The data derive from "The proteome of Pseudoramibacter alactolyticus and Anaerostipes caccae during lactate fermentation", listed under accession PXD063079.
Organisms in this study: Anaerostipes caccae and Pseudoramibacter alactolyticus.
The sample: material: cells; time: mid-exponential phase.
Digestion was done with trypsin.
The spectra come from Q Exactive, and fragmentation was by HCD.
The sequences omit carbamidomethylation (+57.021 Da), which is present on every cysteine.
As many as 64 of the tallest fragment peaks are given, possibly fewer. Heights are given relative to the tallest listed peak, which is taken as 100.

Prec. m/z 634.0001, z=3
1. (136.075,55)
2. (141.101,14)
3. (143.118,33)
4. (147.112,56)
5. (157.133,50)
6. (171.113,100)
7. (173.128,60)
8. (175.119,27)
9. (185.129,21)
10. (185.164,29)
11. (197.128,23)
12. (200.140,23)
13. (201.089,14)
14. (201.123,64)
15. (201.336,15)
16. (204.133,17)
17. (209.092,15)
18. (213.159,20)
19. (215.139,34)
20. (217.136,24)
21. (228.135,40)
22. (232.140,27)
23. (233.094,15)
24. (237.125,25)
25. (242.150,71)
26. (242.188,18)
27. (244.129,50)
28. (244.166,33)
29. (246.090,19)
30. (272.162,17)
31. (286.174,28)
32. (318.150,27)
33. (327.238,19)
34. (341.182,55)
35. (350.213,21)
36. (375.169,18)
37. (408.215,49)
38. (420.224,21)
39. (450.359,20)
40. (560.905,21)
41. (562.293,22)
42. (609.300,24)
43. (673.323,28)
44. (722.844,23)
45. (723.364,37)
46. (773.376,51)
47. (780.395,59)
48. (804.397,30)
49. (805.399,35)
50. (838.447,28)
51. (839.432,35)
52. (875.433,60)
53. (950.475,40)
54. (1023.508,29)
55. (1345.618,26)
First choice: LGAITVENNIAHIDYEK [very strong, 99%]
Modifications: none | Elemental formula: C84H134N22O28 | Matched intensity: 31% | Precursor neutral mass: 1898.978 Da | Order taken from the database: L1-G2, E7-I10, H12-E16
Matched peaks:
1. (136.075,55) Imm-Y
2. (141.101,14) none
3. (143.118,33) a2+
4. (147.112,56) y1+
5. (157.133,50) none
6. (171.113,100) b2+
7. (173.128,60) none
8. (175.119,27) none
9. (185.129,21) none
10. (185.164,29) none
11. (197.128,23) none
12. (200.140,23) none
13. (201.089,14) none
14. (201.123,64) none
15. (201.336,15) none
16. (204.133,17) none
17. (209.092,15) none
18. (213.159,20) none
19. (215.139,34) none
20. (217.136,24) none
21. (228.135,40) none
22. (232.140,27) none
23. (233.094,15) none
24. (237.125,25) none
25. (242.150,71) b3+
26. (242.188,18) none
27. (244.129,50) none
28. (244.166,33) none
29. (246.090,19) none
30. (272.162,17) none
31. (286.174,28) internal-AIT
32. (318.150,27) none
33. (327.238,19) none
34. (341.182,55) none
35. (350.213,21) none
36. (375.169,18) none
37. (408.215,49) none
38. (420.224,21) none
39. (450.359,20) none
40. (560.905,21) none
41. (562.293,22) none
42. (609.300,24) none
43. (673.323,28) y11++
44. (722.844,23) y12++
45. (723.364,37) none
46. (773.376,51) y13++
47. (780.395,59) none
48. (804.397,30) y6+
49. (805.399,35) none
50. (838.447,28) none
51. (839.432,35) none
52. (875.433,60) y7+
53. (950.475,40) none
54. (1023.508,29) none
55. (1345.618,26) y11+